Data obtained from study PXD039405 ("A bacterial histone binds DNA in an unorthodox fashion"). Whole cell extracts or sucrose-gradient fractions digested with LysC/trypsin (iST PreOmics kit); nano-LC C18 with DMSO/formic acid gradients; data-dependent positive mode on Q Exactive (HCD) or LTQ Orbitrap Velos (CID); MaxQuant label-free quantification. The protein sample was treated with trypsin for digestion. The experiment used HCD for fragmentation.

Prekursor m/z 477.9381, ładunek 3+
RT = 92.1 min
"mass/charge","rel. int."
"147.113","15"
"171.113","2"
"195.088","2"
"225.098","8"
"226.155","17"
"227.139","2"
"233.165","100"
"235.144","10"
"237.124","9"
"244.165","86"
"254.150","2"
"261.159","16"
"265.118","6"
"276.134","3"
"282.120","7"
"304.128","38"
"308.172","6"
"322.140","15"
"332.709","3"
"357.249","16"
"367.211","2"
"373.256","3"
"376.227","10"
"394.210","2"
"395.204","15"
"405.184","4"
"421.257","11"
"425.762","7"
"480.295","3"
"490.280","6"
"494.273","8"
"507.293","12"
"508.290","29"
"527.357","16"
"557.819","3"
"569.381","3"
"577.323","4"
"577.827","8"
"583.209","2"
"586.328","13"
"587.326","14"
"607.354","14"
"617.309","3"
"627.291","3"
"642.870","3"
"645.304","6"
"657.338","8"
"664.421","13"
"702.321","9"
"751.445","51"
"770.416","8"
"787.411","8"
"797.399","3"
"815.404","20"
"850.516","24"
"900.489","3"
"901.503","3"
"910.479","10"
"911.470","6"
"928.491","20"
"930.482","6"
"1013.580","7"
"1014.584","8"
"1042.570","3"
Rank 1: FLGTYVSHGILPK
Confidence: 0.99
Modified residues: none
Precursor error: +0.2 ppm
Share of listed intensity explained: 70%
Backbone bonds with an ion: 11 of 12
Source protein: Pyruvate, phosphate dikinase (B9G79_12955, A0A1Z3NAB0)
Stretches of unproven order: G9-I10
Fragment matches: {"147.11": "y1", "171.11": "int(LG)", "195.09": "int(HG)", "225.10": "int(SH)", "226.16": "y2-H2O", "227.14": "y2-NH3", "233.17": "a2", "237.12": "int(TY-CO)", "244.17": "y2", "261.16": "b2", "265.12": "int(TY)", "282.12": "int(SHG)", "304.13": "int(GTY-H2O)", "308.17": "int(HGI)", "322.14": "int(GTY)", "332.71": "y6²⁺", "357.25": "y3", "376.23": "y7²⁺", "395.20": "int(SHGI)", "421.26": "int(HGIL)", "425.76": "y8²⁺", "507.29": "y9²⁺", "527.36": "y5", "557.82": "y10²⁺", "577.32": "y11-H2O²⁺", "586.33": "y11²⁺", "642.87": "y12²⁺", "664.42": "y6", "751.45": "y7", "850.52": "y8", "1013.58": "y9", "1014.58": "y9 iso1"}